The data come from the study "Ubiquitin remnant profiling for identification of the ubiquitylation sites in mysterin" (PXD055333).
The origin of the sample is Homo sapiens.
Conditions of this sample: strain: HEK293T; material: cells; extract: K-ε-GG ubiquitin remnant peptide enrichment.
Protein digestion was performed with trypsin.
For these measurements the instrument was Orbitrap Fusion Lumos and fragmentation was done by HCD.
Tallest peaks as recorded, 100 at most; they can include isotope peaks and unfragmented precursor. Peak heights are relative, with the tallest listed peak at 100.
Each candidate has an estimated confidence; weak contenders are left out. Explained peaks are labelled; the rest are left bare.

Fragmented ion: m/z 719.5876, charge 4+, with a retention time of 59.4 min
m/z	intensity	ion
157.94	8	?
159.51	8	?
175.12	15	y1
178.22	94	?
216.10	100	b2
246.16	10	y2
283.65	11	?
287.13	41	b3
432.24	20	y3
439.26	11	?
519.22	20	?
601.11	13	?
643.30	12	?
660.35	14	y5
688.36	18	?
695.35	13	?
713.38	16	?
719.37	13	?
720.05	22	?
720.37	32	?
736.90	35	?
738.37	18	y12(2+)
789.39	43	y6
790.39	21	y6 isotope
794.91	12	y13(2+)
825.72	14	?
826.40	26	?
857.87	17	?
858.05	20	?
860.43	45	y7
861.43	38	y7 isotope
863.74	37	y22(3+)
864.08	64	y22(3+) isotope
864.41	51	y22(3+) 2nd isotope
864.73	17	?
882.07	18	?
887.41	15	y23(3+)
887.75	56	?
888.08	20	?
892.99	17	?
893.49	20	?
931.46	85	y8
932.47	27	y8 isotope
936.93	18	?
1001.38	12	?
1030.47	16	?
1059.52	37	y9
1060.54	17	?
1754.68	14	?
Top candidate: SQAPC[Carbamidomethyl]ANKDEADLSSK[GG]QAAEEVWAR
Match probability: 0.95
Mods: carbamidomethylation on C5 and a diglycine remnant of ubiquitin on K16; Monoisotopic mass: 2874.3202 Da; Precursor mass error: +0.4 ppm; Bonds covered: 12 of 24; Source protein: Transmembrane protein 209 (TMEM209, Q96SK2); Organism: Homo sapiens; Measured neutral mass: 2874.321 Da; Order not fixed by the main ion series: S1-Q2, P4-D12, S14-K16, E21-V22